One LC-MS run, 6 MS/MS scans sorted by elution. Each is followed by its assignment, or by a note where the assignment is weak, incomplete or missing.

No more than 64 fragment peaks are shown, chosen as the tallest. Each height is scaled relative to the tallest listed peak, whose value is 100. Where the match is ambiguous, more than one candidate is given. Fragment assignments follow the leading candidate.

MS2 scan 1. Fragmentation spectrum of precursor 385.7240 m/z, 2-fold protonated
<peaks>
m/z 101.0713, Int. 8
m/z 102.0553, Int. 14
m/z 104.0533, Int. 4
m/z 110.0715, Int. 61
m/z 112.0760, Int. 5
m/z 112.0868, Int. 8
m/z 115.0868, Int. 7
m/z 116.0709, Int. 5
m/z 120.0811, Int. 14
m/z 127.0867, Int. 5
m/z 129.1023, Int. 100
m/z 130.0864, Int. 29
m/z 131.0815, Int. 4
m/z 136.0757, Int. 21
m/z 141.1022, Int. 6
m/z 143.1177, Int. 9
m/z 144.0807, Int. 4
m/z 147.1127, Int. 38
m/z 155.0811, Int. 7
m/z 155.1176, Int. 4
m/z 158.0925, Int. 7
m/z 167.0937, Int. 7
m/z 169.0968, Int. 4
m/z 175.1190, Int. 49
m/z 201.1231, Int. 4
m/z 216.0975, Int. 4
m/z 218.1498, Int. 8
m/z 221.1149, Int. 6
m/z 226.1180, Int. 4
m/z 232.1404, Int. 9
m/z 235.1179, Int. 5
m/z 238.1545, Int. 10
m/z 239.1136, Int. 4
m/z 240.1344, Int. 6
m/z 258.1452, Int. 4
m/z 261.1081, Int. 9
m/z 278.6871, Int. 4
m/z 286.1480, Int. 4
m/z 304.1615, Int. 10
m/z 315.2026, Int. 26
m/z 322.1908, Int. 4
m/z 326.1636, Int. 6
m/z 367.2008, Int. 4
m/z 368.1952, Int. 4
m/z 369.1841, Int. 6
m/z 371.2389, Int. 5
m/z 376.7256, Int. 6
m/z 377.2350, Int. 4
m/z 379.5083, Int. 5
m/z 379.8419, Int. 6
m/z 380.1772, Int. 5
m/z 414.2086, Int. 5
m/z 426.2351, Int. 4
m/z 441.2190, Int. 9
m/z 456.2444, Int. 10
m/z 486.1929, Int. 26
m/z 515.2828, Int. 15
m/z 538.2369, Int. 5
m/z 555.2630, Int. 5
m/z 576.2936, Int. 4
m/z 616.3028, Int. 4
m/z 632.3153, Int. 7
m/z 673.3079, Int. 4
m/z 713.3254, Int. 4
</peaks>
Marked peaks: y1 (147.1127), y2 (218.1498), y3 (315.2026), y5 (515.2828), y5^2 (258.1452), y6^2 (322.1908), b4 (456.2444), y1-H2O (129.1023), y1-NH3 (130.0864), y2-NH3 (201.1231), y4-H2O (426.2351), b2-H2O (238.1545), b6-NH3^2 (304.1615), imm. E (102.0553)
Likeliest peptide: (+27.99)-VKAEPAK
Confidence: very likely
Explained intensity: 40% | Protein match: Phosphoglycerate kinase 1 (Pgk1, P09411)

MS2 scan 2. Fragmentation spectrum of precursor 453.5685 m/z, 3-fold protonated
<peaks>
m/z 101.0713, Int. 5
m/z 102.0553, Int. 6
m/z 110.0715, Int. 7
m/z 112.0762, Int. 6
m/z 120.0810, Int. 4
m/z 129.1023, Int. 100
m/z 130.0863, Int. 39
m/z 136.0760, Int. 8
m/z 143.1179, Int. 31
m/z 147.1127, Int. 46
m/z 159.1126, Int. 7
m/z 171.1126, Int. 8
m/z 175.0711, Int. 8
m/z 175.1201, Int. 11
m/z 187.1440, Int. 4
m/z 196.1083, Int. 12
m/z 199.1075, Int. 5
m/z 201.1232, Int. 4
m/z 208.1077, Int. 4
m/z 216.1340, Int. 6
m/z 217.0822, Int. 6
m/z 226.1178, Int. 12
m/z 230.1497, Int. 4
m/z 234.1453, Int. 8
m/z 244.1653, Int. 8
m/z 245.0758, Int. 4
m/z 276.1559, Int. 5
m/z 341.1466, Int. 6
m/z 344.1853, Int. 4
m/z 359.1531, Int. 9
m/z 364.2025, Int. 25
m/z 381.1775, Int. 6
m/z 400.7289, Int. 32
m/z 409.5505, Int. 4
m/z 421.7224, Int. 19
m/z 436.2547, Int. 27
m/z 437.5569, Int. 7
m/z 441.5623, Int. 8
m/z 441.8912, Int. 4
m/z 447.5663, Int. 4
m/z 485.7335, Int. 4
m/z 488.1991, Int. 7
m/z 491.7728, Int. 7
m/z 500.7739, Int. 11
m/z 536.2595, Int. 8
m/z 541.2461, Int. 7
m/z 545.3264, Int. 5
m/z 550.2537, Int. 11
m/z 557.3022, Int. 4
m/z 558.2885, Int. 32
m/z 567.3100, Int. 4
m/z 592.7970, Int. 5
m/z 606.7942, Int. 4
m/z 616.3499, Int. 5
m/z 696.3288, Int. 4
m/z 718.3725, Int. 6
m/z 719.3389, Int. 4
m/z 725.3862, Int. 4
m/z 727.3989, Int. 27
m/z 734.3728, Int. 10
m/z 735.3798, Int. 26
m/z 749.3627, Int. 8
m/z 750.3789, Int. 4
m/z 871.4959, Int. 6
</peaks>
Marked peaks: y1 (147.1127), y7 (871.4959), y7^2 (436.2547), y8^2 (500.7739), y9^2 (558.2885), b3 (359.1531), b4 (488.1991), b9^2 (550.2537), b10^2 (606.7942), y1-H2O (129.1023), y1-NH3 (130.0863), y8-H2O^2 (491.7728), b2-H2O (226.1178), b3-H2O (341.1466), b9-H2O^2 (541.2461), a2 (216.1340), prec-H2O^3 (447.5663), imm. Q (101.0713), imm. E (102.0553)
Likeliest peptide: (+27.99)-SKDEPQRETLK
Confidence: likely
Alternatives: S(+27.99)KDEPQRETLK [long shot]
Protein match: CD9 antigen (Cd9, P40240)

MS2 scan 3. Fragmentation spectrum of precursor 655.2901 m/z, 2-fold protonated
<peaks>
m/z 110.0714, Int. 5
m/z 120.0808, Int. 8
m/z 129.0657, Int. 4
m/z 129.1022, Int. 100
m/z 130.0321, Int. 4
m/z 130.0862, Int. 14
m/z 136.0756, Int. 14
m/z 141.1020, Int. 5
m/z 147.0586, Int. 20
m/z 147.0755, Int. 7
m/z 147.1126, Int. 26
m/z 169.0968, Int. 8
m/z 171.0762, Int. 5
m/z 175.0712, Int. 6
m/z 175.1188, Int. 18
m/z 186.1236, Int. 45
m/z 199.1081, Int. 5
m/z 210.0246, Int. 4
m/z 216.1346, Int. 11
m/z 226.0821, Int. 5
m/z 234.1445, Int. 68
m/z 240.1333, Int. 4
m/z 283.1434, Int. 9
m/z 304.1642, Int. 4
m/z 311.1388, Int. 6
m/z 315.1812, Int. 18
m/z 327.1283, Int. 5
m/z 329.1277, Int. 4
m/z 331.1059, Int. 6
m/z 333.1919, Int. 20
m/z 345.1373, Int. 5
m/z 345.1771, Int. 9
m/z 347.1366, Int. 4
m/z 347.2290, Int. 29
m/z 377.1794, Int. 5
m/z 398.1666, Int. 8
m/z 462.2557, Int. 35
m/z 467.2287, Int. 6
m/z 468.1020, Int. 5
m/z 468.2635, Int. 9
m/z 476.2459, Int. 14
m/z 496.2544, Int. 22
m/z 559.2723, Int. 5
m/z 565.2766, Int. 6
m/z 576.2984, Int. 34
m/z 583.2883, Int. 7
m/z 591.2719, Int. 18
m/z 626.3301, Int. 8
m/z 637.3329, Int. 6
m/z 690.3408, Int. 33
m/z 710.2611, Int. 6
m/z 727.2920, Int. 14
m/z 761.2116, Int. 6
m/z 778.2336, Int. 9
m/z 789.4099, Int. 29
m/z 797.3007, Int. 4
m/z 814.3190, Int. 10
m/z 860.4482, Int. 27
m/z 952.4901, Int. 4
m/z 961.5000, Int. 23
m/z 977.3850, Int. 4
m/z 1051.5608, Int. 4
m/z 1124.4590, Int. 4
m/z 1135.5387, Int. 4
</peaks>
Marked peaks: y1 (147.1126), y2 (234.1445), y3 (347.2290), y4 (462.2557), y5 (576.2984), y6 (727.2920), y7 (814.3190), y8 (977.3850), y9 (1124.4590), b2 (186.1236), b3 (333.1919), b4 (496.2544), b5 (583.2883), y1-H2O (129.1022), y1-NH3 (130.0862), y2-H2O (216.1346), y5-NH3 (559.2723), y6-NH3 (710.2611), y7-NH3 (797.3007), b2-NH3 (169.0968), b3-H2O (315.1812), b5-H2O (565.2766), b5-H2O^2 (283.1434), a4 (468.2635), FY internal (311.1388), SC(+47.98)ND internal (468.1020), imm. F (120.0808), imm. Y (136.0756)
Likeliest peptide: GKFYSC(+47.98)NDLSK
Confidence: very likely
Explained intensity: 62% | Protein match: Voltage-dependent L-type calcium channel subunit alpha-1S (Cacna1s, Q02789)

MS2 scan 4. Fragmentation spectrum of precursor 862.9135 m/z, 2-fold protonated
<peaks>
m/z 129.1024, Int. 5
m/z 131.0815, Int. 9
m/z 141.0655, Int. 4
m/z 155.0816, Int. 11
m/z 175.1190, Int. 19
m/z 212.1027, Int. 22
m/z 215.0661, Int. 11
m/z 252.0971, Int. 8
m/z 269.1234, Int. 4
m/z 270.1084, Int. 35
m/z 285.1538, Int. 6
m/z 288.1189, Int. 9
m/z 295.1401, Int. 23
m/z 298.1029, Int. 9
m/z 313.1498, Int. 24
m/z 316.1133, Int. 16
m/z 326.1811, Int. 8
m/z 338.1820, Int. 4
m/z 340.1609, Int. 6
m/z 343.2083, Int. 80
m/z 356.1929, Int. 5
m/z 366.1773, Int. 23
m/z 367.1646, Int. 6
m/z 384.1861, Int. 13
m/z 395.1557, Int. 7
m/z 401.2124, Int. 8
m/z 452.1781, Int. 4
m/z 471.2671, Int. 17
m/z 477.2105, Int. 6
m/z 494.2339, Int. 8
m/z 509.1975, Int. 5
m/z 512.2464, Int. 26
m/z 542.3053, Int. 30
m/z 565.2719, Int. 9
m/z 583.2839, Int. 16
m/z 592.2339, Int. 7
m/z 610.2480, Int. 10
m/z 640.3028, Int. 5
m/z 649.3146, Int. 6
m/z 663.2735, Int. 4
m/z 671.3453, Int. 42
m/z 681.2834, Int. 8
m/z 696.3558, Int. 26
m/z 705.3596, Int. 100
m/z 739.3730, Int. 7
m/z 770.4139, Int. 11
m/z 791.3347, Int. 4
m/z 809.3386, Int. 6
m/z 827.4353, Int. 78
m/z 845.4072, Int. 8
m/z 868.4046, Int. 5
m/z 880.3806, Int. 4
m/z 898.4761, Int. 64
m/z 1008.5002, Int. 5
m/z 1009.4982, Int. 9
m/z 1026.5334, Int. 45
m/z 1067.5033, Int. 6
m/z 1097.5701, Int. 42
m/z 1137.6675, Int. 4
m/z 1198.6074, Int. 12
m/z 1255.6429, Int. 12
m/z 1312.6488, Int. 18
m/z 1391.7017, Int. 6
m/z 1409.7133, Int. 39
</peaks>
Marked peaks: y1 (175.1190), y3 (343.2083), y4 (471.2671), y5 (542.3053), y6 (671.3453), y7 (770.4139), y8 (827.4353), y9 (898.4761), y10 (1026.5334), y11 (1097.5701), y12 (1198.6074), y13 (1255.6429), y14 (1312.6488), y15 (1409.7133), y15^2 (705.3596), b2 (215.0661), b3 (316.1133), y3-NH3 (326.1811), y10-NH3 (1009.4982), y15-H2O (1391.7017), y15-H2O^2 (696.3558), b3-H2O (298.1029), b4-H2O (395.1557), b5-H2O (452.1781), b6-H2O (509.1975), b7-H2O (610.2480), b8-H2O (681.2834), b9-H2O (809.3386), b10-H2O (880.3806), a3 (288.1189), PG internal (155.0816), PGG internal (212.1027), GTPG internal (313.1498), QAGV internal (356.1929), PGGTA internal (384.1861), PGGTAQ internal (512.2464)
Likeliest peptide: (+27.99)-EGTPGGTAQAGVEAQPAR
Confidence: likely

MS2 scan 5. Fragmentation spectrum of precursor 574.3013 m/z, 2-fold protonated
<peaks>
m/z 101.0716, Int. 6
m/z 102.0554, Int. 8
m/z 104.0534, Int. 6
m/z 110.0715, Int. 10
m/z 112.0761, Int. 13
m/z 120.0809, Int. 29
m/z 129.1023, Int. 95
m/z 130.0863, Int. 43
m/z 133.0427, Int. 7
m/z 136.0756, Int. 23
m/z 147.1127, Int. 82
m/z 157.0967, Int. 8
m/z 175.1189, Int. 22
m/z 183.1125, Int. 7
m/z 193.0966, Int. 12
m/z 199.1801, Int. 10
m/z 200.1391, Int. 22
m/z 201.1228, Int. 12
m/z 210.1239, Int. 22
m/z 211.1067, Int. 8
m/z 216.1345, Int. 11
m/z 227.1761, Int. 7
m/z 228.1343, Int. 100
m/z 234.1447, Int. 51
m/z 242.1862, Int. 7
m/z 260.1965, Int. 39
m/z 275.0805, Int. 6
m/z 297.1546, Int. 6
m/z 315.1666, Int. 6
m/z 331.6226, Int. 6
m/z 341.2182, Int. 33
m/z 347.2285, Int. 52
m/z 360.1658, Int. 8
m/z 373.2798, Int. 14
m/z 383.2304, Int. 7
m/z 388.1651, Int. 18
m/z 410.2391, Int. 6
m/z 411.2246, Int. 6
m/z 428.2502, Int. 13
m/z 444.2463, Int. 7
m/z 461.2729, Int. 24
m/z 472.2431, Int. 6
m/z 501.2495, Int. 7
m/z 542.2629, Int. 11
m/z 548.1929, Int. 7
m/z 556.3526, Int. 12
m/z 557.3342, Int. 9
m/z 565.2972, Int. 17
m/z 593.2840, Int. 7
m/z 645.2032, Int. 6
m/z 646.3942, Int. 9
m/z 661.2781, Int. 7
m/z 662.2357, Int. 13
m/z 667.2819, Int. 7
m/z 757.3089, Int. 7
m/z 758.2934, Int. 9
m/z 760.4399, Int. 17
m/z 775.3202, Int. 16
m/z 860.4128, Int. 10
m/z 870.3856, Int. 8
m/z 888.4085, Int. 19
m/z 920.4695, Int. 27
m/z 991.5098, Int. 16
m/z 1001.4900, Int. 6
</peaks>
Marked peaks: y1 (147.1127), y2 (260.1965), y3 (373.2798), y5 (646.3942), y6 (760.4399), y7 (920.4695), y8 (991.5098), b1 (157.0967), b2 (228.1343), b3 (388.1651), b5 (662.2357), b5^2 (331.6226), b6 (775.3202), b7 (888.4085), b8 (1001.4900), b8^2 (501.2495), y1-NH3 (130.0863), y2-H2O (242.1862), b2-H2O (210.1239), b2-NH3 (211.1067), b6-H2O (757.3089), b6-NH3 (758.2934), b7-H2O (870.3856), a1 (129.1023), a2 (200.1391), a3 (360.1658), a7 (860.4128), prec-H2O^2 (565.2972), LL-CO internal (199.1801), LL internal (227.1761), C(+57.02)N internal (275.0805), C(+57.02)NC(+57.02)L internal (548.1929), imm. C(cam) (133.0427)
Likeliest peptide: (+27.99)-KAC(+57.02)NC(+57.02)LLLK
Confidence: very likely
Explained intensity: 61%

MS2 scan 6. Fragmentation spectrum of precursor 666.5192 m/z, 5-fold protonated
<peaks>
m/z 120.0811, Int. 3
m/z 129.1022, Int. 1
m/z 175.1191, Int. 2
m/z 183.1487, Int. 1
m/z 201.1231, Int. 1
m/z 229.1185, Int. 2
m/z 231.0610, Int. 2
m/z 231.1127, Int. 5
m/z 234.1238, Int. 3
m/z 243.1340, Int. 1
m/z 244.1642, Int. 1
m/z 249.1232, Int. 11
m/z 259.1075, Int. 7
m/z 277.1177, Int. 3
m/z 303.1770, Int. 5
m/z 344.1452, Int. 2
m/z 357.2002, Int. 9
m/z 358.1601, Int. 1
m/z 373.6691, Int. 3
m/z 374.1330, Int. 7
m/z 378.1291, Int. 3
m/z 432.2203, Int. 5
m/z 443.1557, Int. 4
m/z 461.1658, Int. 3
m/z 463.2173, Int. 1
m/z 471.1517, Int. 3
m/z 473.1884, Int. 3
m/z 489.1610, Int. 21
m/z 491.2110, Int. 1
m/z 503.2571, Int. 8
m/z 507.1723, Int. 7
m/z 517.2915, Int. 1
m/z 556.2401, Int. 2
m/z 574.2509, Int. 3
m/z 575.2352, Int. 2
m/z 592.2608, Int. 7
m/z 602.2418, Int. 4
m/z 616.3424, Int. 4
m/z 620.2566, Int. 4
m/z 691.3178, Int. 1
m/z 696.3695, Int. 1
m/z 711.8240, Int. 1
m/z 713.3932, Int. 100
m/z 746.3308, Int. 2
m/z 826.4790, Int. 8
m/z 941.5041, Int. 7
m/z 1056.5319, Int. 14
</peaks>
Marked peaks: y2 (244.1642), y12^2 (711.8240), y1-H2O (129.1022), y6-NH3^2 (358.1601), imm. F (120.0811)
Likeliest peptide: QTC(+57.02)LGVNENPSKNFQSVFQTQEGHMGYPK isolated at M+3
Confidence: toss-up

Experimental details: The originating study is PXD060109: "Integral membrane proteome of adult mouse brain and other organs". Taxon: Mus musculus. The protease used was trypsin.